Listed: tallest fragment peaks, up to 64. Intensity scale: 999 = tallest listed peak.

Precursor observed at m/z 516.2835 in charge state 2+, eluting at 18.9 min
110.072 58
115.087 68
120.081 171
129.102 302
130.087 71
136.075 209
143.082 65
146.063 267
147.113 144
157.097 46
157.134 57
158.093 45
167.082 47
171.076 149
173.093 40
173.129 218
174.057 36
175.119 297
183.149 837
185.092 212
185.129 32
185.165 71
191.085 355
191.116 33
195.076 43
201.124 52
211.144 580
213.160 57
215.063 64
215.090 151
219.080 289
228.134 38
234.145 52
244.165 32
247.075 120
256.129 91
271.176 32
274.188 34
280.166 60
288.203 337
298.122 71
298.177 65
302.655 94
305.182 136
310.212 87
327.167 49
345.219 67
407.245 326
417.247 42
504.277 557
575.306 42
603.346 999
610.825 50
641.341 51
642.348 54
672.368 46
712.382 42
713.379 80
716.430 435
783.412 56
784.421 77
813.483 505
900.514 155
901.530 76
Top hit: MSPLVSELR, 99%
Molecular formula: C44H78N12O14S
Calculated monoisotopic mass: 1030.5481 Da
Precursor error: +4.2 ppm
Explained intensity: 65%
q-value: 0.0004
Order not fixed by the main ion series: none
Annotated peaks: 157.097 int SP-CO | 158.093 y1-NH3 | 167.082 int SP-H2O | 175.119 y1 | 183.149 int PL-CO | 185.092 int SP | 185.165 int LV-CO | 191.085 a2 | 211.144 int PL | 213.160 int LV | 219.080 b2 | 271.176 y2-NH3 | 280.166 int SPL-H2O | 288.203 y2 | 298.122 b3-H2O | 298.177 int SPL | 310.212 int PLV | 407.245 y7^2 | 417.247 y3 | 504.277 y4 | 603.346 y5 | 716.430 y6 | 813.483 y7 | 900.514 y8

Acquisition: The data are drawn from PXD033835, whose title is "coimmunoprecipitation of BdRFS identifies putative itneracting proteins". Taxon: Brachypodium distachyon. Conditions of this sample: material: leaf; health: healthy; extract: co-immunoprecipitation eluate, in-gel trypsin digest. Digestion of the proteins employed trypsin. Tandem mass spectra were obtained on Q Exactive HF by means of HCD fragmentation.